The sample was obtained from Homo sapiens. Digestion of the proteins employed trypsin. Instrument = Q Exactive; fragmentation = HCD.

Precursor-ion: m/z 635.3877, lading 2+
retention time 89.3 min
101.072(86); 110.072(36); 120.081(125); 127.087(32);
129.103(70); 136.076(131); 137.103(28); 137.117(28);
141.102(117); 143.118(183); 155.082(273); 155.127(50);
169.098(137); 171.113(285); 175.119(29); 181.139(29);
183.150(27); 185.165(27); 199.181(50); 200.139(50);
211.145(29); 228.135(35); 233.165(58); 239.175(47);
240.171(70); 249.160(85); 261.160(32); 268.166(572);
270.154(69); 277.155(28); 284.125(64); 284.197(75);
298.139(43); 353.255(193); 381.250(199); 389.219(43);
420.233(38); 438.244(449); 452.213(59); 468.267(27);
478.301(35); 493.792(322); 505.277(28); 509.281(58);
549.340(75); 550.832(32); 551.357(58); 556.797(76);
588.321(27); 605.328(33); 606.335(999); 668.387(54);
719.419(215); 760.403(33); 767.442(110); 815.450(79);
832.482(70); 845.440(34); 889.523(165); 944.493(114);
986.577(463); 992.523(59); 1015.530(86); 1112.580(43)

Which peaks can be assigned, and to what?
155.127: y1 +K[+8.0142]
270.154: y2 +D
438.244: y4 +PA
509.281: y5 +A
606.335: y6 +P
719.419: y7 +L
889.523: y9 +GL
986.577: y10 +P
493.792: y10++
171.113: b2 +GL
284.197: b3 +L
381.250: b4 +P
551.357: b6 +GL
137.117: y1-H2O
420.233: y4-H2O
588.321: y6-H2O
143.118: a2
353.255: a4
127.087: internal-PG-CO
141.102: internal-PA-CO
155.082: internal-PG
169.098: internal-PA
183.150: internal-LP-CO
211.145: internal-LP
268.166: internal-LPG
284.125: internal-PAD
452.213: internal-PAPAD
478.301: internal-PGLLP
549.340: internal-PGLLPA

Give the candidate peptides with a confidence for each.
GLLPGLLPAPADK[+8.0142]
Estimated probability: 0.99